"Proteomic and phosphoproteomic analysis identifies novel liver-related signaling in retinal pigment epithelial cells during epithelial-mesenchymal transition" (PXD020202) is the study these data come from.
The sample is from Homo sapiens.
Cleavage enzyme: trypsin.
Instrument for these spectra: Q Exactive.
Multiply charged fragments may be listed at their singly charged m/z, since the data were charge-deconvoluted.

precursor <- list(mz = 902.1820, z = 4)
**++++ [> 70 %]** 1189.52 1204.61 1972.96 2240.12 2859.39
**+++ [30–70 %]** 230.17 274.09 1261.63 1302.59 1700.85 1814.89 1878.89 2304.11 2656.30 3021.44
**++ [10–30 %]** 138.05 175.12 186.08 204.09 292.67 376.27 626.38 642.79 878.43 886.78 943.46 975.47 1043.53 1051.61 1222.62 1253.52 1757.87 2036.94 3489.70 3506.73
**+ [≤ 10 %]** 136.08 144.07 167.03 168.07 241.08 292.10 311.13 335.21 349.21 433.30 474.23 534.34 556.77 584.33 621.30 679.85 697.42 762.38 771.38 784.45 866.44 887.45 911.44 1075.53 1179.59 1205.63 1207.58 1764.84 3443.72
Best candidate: (tmt)-RES(ph)LTSFGN(deam)GPLSAGGPGK(tmt)PGGGGGGSGSSSM(ox)SR, good
Modifications: a TMT 6/10/11-plex tag on the N-terminus, phosphorylation on S3, deamidation on N9, a TMT 6/10/11-plex tag on K19 and oxidation on M32
Molecular formula: C139[13C]8H240N43[15N]2O56PS
Monoisotopic mass: 3604.6983 Da
Bond coverage: 9 of 33
From protein: Inositol 1,4,5-trisphosphate-gated calcium channel ITPR1 (ITPR1, Q14643)
Protein positions: 1762-1795
Taxon: Homo sapiens
Ions assigned:
y1	175.12
intact tag	230.17
b3-H3PO4++	292.67
b4-H3PO4++	349.21
b7-H2O++	556.77
b3-H3PO4	584.33
b9-H2O++	642.79
b11-H3PO4++	679.85
b4-H3PO4	697.42
b5-H2O	878.43
y19++	911.44
y21-CH4SO++	943.46
y21++	975.47
y23-CH4SO++	1043.53
y23++	1075.53
y15-CH4SO	1189.52
b9-H3PO4	1204.61
y15	1253.52
b10-H3PO4	1261.63
b9	1302.59
y18-CH4SO	1700.85
y19-CH4SO	1757.87
y18	1764.84
y20-CH4SO	1814.89
y20	1878.89
y22-CH4SO	1972.96
y22	2036.94
y25-CH4SO	2240.12
y25	2304.11